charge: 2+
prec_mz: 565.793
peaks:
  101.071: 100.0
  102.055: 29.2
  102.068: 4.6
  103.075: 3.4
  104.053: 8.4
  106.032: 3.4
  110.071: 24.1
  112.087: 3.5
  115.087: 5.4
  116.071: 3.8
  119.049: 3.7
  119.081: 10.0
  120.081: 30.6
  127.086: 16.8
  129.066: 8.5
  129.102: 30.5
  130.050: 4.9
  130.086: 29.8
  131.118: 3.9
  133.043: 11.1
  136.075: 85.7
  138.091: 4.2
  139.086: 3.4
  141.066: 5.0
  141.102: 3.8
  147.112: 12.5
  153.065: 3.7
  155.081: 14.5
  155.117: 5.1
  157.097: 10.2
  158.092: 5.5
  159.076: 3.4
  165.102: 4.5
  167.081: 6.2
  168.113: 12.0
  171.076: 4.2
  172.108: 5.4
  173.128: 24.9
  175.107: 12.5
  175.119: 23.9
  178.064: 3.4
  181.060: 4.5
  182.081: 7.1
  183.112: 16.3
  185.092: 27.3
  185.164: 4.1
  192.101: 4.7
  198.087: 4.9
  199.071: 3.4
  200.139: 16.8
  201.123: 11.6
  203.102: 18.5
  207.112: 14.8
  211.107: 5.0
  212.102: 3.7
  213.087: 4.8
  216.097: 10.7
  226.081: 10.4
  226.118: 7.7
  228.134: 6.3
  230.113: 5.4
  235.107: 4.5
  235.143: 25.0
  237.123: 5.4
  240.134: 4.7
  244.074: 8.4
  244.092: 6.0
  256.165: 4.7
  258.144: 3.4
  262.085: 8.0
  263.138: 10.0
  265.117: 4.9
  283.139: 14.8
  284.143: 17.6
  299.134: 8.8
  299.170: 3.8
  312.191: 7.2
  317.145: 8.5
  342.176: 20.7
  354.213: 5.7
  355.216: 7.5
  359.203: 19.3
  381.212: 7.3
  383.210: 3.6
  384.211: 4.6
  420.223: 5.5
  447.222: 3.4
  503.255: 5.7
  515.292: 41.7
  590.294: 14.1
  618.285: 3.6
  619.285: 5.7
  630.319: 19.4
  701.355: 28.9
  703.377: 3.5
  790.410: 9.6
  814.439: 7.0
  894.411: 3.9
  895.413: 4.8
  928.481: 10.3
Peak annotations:
y(1) +R	175.119
y(3) +PS	359.203
y(5) +GV	515.292
y(6) +D	630.319
y(7) +A	701.355
y(8) +L	814.439
b(2) +GA	129.066
b(3) +T	230.113
b(4) +S	317.145
y(1)-NH3	158.092
y(3)-NH3	342.176
b(3)-H2O	212.102
b(4)-H2O	299.134
a(2)	101.071
internal ADG	244.092
imm R-NH3	112.087
Best candidate: GATSLADGVPSR, 99%
Modifications: none; Calculated monoisotopic mass: 1129.5728 Da; Share of listed intensity explained: 27%; Cleavages seen: 8 of 11; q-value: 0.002; Observed mass: 1129.571 Da

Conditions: Source organism: Rattus norvegicus. Sample conditions: method: nanoLC-MS/MS, data-dependent acquisition, label-free. Proteins were digested with trypsin.